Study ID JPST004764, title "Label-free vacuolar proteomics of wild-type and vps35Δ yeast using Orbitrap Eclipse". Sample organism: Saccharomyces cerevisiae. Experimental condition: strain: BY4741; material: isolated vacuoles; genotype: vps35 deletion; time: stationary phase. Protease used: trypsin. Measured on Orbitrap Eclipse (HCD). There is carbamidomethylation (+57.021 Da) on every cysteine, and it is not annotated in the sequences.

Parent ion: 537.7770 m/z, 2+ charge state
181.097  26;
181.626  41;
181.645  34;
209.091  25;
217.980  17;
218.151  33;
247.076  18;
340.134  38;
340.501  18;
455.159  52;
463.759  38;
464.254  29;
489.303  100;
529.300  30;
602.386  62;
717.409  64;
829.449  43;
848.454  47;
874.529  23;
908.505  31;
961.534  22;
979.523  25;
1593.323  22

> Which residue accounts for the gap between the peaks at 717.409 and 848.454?
Subtraction gives 131.045, which matches the residue mass of methionine (M) (131.040).

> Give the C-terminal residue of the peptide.
K, that is, lysine.

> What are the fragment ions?
y2 +AK: 218.151
y5 +GTI: 489.303
y6 +L: 602.386
y7 +D: 717.409
y8 +M: 848.454
y9-H2O(2+): 464.254
b2-H2O: 209.091
b3-H2O: 340.134
b4-H2O: 455.159
int MD: 247.076

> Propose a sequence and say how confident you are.
EPMDLGTIAK
Confidence: 0.99

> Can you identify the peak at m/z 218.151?
What appears at m/z 218.151 is y2, namely the last 2 residues (AK), charge 1+.

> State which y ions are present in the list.
y2, y5, y6, y7 and y8.